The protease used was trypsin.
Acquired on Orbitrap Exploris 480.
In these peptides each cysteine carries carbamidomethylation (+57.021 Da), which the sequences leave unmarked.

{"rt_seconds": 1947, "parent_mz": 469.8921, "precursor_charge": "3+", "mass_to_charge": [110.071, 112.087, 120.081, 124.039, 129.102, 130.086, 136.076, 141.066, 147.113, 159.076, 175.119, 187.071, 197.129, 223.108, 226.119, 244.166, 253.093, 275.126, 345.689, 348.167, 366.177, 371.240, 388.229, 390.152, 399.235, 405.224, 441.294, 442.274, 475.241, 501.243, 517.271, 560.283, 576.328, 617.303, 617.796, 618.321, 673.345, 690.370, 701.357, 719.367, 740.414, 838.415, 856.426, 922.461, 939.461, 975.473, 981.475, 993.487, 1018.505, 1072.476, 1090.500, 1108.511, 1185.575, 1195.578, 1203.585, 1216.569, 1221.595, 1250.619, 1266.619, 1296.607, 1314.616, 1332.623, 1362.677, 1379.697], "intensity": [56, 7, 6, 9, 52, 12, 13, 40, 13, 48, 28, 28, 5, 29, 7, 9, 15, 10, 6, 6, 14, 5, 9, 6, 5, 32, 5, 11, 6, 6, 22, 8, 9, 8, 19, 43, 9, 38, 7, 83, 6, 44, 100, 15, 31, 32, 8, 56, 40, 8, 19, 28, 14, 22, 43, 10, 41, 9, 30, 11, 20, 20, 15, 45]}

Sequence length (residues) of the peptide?
Its length is 12 residues.

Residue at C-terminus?
R, that is, arginine.

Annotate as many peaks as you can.
ion	m/z
y1	175.119
y3	388.229
y4	517.271
y5	618.321
y6	719.367
y7	856.426
y8	993.487
y9	1108.511
y10	1221.595
b2	187.071
y6-H2O	701.357
y7-H2O	838.415
y8-H2O	975.473
y9-H2O	1090.500
y10-H2O	1203.585
y11-H2O	1332.623
a2	159.076
internal DH	253.093
internal HH	275.126
internal LDH	366.177
internal DHH	390.152
imm(H)	110.071
imm(R-NH3)	112.087

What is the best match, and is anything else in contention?
GELDHHTTENVR
Est. probability: 99%

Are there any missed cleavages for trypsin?
Count: 0.

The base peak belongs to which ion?
m/z 856.426 corresponds to y7, i.e. the last 7 residues (HTTENVR), charge 1+.

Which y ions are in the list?
y1, y3, y4, y5, y6, y7, y8, y9 and y10.

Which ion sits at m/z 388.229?
The ion y3 accounts for m/z 388.229: the last 3 residues (NVR), charge 1+.